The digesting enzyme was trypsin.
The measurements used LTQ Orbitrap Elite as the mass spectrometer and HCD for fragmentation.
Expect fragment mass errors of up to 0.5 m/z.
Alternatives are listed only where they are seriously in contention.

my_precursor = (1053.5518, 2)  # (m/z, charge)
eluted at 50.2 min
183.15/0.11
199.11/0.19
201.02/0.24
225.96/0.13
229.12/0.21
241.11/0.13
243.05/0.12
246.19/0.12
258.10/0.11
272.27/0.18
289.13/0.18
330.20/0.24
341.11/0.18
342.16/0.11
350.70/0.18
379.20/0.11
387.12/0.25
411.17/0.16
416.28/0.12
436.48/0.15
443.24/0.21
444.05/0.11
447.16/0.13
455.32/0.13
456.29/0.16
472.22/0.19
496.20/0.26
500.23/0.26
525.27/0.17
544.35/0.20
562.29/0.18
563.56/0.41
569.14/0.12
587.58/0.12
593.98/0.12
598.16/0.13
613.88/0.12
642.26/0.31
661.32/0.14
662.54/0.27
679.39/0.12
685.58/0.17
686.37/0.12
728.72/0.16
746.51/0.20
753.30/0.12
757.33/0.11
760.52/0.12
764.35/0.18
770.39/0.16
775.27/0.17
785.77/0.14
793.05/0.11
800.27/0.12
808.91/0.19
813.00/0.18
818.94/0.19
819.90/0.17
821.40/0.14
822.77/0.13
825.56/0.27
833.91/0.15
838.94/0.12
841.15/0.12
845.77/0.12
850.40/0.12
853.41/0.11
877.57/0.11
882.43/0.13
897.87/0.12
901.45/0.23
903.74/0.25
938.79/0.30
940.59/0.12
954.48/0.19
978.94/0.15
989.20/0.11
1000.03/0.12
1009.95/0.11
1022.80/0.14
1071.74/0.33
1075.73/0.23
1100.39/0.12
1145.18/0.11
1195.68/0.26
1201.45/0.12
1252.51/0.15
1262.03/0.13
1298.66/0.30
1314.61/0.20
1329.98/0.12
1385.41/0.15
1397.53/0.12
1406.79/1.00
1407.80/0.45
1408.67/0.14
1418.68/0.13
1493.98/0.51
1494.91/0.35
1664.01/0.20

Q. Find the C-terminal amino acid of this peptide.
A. Lysine, i.e. K.

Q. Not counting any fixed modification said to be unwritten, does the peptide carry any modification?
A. No, none to report.

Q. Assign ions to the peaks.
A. 1406.79 = y12 | 1493.98 = y13 | 1407.80 = y12 isotope | 563.56 = y5 | 1494.91 = y13 isotope | 825.56 = y7 | 662.54 = y6 | 500.23 = b5 | 1195.68 = y10 | 229.12 = b2 | 443.24 = b4 | 1664.01 = y15 | 954.48 = y8

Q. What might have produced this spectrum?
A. {"IDITGLSPNQIEYVSSLEK": "very strong"}

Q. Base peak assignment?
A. mz=1406.79; ion=y12; description=the last 12 residues (PNQIEYVSSLEK), charge 1+

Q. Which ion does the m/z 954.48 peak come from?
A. That's y8 at m/z 954.48, in other words the last 8 residues (EYVSSLEK), charge 1+.

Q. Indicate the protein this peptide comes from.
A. Transposase IS66 (Ccel_1836, B8I341, Ruminiclostridium cellulolyticum), residues 4 to 22; number of other genes with the same peptide: 1.

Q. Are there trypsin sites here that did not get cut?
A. It has none.